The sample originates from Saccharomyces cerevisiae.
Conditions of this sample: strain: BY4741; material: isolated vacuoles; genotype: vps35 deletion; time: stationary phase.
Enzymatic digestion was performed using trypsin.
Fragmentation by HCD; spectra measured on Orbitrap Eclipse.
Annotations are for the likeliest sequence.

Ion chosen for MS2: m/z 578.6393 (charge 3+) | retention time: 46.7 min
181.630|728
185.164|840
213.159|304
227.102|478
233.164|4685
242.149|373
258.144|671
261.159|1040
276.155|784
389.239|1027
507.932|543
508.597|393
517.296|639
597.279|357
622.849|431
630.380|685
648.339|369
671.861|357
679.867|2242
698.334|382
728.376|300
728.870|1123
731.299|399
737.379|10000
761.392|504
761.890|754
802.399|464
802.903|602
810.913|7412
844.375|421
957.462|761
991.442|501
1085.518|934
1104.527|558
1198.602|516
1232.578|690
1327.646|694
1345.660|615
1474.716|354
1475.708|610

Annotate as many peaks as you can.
{"233.164": "a2", "242.149": "LQ internal", "258.144": "y2-H2O", "261.159": "b2", "276.155": "y2", "389.239": "y3", "517.296": "y4", "622.849": "y10++", "630.380": "y5", "679.867": "y11++", "728.376": "y12-H2O++", "728.870": "y12-NH3++", "737.379": "y12++", "802.399": "y13-NH3++", "802.903": "y13-NH3++ M+1", "810.913": "y13++", "991.442": "b8", "1104.527": "b9", "1345.660": "b11"}

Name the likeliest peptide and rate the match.
1) LFDNTERDILQLEK (confident, 99%)

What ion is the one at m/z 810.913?
For m/z 810.913, the assignment is y13++: the last 13 residues (FDNTERDILQLEK), charge 2+.